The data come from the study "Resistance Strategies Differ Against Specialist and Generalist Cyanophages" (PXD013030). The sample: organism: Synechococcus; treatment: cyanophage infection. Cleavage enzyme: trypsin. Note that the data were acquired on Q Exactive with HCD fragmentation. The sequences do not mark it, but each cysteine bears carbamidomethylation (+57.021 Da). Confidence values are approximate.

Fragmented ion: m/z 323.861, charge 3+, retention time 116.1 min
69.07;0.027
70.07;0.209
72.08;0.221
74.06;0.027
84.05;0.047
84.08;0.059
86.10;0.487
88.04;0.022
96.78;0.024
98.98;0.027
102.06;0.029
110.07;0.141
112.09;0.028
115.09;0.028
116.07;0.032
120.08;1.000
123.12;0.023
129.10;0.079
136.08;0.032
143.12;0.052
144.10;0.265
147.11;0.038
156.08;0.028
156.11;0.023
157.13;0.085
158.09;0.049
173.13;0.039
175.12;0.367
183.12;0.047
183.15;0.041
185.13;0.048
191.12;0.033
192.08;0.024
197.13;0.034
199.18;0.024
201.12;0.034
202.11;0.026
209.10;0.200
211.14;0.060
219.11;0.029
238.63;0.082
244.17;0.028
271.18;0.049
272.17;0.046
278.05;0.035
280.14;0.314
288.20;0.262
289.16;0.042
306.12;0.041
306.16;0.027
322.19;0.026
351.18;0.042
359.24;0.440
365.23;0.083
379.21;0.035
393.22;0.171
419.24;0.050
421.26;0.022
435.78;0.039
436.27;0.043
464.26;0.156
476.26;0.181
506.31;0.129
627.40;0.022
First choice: AHAIAFALR (almost certain)
PTMs: none | Molecular formula: C45H72N14O10 | Calculated monoisotopic mass: 968.5556 Da | Matched intensity: 64% | Cleavages seen: 7 of 8 | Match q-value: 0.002 | Order not fixed by the main ion series: A1-H2
Peak annotations:
L/I immonium 86.10
H immonium 110.07
R-NH3 immonium 112.09
F immonium 120.08
internal AI-CO 157.13
y1-NH3 158.09
y1 175.12
internal AI 185.13
internal AF-CO 191.12
b2 209.10
internal AF 219.11
y2-NH3 271.18
b3 280.14
y2 288.20
internal HAI 322.19
y3 359.24
a4 365.23
b4 393.22
a5 436.27
b5 464.26
y4 506.31